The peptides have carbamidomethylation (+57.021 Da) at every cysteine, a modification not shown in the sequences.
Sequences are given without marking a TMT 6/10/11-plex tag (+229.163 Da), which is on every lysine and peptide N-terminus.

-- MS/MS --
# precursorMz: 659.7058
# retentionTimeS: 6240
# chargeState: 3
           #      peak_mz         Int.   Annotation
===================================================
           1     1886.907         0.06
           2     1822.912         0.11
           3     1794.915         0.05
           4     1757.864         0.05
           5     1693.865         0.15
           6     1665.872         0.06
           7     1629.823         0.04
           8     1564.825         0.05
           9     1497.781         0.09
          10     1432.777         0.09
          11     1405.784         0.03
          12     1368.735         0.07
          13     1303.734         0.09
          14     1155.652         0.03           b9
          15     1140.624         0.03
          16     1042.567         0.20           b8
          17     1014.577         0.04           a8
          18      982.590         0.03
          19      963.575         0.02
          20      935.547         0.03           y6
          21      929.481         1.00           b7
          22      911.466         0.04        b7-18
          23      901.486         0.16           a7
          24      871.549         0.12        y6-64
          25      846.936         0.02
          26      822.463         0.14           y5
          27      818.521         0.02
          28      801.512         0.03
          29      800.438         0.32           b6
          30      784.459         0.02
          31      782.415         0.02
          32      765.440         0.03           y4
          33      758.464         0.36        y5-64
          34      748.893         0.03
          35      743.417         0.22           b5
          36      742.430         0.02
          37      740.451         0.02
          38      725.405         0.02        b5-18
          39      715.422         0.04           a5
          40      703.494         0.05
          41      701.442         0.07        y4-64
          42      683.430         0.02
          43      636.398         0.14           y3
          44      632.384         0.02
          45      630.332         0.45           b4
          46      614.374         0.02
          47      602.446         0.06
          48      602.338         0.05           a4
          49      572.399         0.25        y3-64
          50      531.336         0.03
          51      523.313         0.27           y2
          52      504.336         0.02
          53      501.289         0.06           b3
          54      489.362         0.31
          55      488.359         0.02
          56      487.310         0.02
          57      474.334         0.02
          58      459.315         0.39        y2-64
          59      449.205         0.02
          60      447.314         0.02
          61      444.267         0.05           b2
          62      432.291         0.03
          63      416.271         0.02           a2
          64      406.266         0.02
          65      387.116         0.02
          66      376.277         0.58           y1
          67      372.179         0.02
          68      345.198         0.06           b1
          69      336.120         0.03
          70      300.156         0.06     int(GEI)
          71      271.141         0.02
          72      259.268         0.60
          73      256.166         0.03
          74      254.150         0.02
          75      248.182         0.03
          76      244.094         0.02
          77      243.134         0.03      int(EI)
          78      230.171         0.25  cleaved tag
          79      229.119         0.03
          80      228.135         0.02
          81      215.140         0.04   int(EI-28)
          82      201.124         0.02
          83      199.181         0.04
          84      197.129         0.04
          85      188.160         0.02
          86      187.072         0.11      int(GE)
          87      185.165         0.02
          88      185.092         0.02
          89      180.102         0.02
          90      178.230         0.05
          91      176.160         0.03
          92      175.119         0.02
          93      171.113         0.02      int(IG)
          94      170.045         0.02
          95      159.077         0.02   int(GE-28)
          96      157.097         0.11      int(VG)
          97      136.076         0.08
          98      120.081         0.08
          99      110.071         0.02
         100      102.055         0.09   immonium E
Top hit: DVGEIGEILGELM(ox)K 99%
Modified residues: oxidation on M13
Molecular formula: C81[13C]8H151N17[15N]2O28S
Theoretical neutral mass: 1976.0906 Da
Mass error: +2.5 ppm
Explained intensity: 65%
Bond coverage: 13 of 13
Organism: Bacillus subtilis
Precursor neutral mass: 1976.096 Da

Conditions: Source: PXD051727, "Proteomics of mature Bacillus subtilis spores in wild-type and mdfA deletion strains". The biological material was derived from Bacillus subtilis PY79. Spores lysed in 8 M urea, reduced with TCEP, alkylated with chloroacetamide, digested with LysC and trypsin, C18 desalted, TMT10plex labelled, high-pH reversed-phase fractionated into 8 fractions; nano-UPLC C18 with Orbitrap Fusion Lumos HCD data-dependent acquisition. Experimental condition: strain: PY79; material: mature spores; extract: high pH reversed-phase peptide fraction; fraction: 3. Peptides were generated by digestion with trypsin.